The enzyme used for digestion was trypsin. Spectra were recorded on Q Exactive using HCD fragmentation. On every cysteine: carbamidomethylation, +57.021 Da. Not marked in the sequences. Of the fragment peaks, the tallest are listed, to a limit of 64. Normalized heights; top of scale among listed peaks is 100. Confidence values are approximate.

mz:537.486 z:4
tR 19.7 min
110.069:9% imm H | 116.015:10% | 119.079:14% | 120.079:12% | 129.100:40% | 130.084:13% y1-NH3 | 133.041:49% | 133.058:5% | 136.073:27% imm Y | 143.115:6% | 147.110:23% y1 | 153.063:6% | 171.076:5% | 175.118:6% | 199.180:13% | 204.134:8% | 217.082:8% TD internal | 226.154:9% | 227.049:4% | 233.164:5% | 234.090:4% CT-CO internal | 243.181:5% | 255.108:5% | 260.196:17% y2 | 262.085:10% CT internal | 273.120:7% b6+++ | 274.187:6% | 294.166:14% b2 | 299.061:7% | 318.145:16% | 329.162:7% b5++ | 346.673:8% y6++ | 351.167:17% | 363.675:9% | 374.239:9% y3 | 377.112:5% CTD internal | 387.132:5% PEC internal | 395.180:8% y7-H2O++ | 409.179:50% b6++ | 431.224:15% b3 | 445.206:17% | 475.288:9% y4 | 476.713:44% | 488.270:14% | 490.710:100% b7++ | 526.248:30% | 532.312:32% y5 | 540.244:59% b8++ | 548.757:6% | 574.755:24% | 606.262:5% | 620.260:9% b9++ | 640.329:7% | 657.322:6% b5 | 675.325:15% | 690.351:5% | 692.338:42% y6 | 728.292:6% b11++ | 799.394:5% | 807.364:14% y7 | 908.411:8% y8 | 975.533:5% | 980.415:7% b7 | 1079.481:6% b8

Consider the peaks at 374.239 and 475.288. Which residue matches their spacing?
The residue matching the gap of 101.049 is threonine (T), residue mass 101.048.

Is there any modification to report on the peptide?
No modification to report.

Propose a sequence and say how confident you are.
HRHPECYVCTDCGTNLK, 99%